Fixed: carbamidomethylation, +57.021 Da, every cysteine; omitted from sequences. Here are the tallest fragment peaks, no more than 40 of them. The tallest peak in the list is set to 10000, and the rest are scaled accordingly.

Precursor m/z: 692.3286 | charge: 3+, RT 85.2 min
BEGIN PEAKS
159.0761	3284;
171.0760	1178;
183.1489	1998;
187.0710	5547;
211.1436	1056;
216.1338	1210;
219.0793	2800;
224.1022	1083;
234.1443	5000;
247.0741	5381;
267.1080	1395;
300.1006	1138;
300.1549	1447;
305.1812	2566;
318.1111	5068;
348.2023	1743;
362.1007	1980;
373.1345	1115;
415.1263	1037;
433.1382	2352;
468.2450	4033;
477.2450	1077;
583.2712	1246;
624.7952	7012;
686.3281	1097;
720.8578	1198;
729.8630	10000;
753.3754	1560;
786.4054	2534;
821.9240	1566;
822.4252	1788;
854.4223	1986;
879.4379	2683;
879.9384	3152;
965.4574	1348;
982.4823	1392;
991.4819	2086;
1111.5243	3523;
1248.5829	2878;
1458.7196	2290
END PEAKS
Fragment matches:
a2: 159.0761
int. LP-28: 183.1489
b2: 187.0710
int. LP: 211.1436
y2-18: 216.1338
int. DM-28: 219.0793
y2: 234.1443
int. DM: 247.0741
int. HE: 267.1080
b3-18: 300.1006
int. DAL: 300.1549
y3: 305.1812
b3: 318.1111
int. PIH: 348.2023
int. DMD: 362.1007
b4-18: 415.1263
b4: 433.1382
y4: 468.2450
int. PIHE: 477.2450
y5: 583.2712
y11^2+: 624.7952
precursor-18^3+: 686.3281
y13-18^2+: 720.8578
y13^2+: 729.8630
y7: 753.3754
y14^2+: 786.4054
y15^2+: 821.9240
y15^2+ isotope: 822.4252
y8: 854.4223
y16^2+: 879.4379
y16^2+ isotope: 879.9384
y9-17: 965.4574
y9: 982.4823
y10: 1111.5243
y11: 1248.5829
y13: 1458.7196
Shortlist:
1. ADMDALPIHEQTGLDYASK [near certain]
PTMs: none | Error: -1.8 ppm | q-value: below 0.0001 | From protein: Amidohydrolase family protein (SPO2808, Q5LPP0) | Position in protein: 78-96 | Taxon: Ruegeria pomeroyi | Precursor neutral mass: 2073.964 Da

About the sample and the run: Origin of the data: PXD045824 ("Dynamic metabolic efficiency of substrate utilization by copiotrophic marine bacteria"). The study covers Alteromonas macleodii and Ruegeria pomeroyi DSS-3. Conditions of this sample: strain: DSS-3; material: cells; medium: acetate. The proteins were cleaved with trypsin. Mass spectrometer used: Orbitrap Fusion.